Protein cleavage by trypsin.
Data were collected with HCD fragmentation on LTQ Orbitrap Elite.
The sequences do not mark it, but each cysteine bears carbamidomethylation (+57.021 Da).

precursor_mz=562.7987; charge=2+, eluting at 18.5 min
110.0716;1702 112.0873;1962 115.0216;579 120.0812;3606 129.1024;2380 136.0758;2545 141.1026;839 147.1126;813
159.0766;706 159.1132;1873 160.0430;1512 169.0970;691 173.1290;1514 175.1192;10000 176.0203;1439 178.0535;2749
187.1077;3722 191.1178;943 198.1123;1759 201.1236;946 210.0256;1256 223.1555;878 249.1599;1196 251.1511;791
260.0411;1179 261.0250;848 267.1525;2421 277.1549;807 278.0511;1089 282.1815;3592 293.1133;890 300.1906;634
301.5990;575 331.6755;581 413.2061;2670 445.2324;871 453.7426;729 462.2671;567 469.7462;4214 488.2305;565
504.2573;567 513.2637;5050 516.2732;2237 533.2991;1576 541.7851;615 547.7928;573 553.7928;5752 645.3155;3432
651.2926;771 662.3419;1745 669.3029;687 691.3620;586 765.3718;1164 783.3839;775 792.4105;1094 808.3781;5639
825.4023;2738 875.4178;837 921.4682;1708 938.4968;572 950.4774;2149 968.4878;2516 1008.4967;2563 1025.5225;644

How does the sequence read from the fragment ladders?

Precursor (2+) at m/z 562.7987: neutral mass 1123.583 Da.

y series | from C-terminus | start H2O + H+ (19.018):
y1 175.1192: +156.1014 = R
y? 533.2991: +358.1799 = an unresolved gap
y? 662.3419: +129.0428 = E
y? 825.4023: +163.0604 = Y
y? 938.4968: +113.0945 = L/I
y? 1025.5225: +87.0257 = S
Beyond the last y ion, up to the whole peptide (MH+): 99.07 = V

The b ions, taken from the N-terminus, build up from a proton (1.007):
b2 187.1077: +186.1004 = a gap, perhaps S + V
b3 300.1906: +113.0829 = L/I
b? 950.4774: +650.2868 = an unresolved gap
Gap between the last b ion and the whole peptide (MH+, less water): 156.10 = R

These steps get as far as VSLYE[gap 358.1799]R, leaving the gaps open. Any L could be I.

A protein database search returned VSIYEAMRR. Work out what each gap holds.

The gap of 358.1799 is AMR, calculated 358.179.
Total: 1123.581 Da calculated, 1123.583 Da from the precursor.

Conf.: 99%
Ion assignments: immonium R-NH3 at 112.09, immonium Y at 136.08, a2 at 159.11, b2-H2O at 169.10, int. SI-CO at 173.13, y1 at 175.12, b2 at 187.11, int. SI at 201.12, int. IY-CO at 249.16, y4++ at 267.15, int. IY at 277.15, b3-H2O at 282.18, int. YE at 293.11, b3 at 300.19, y5++ at 331.68, y6++ at 413.21, y3-NH3 at 445.23, y7++ at 469.75, int. EAMR at 488.23, y8-H2O++ at 504.26, y8++ at 513.26, y4-NH3 at 516.27, y4 at 533.30, prec-H2O++ at 553.79, y5 at 662.34, y6-NH3 at 808.38, y6 at 825.40, y7-NH3 at 921.47, y7 at 938.50, b8 at 950.48, y8-NH3 at 1008.50, y8 at 1025.52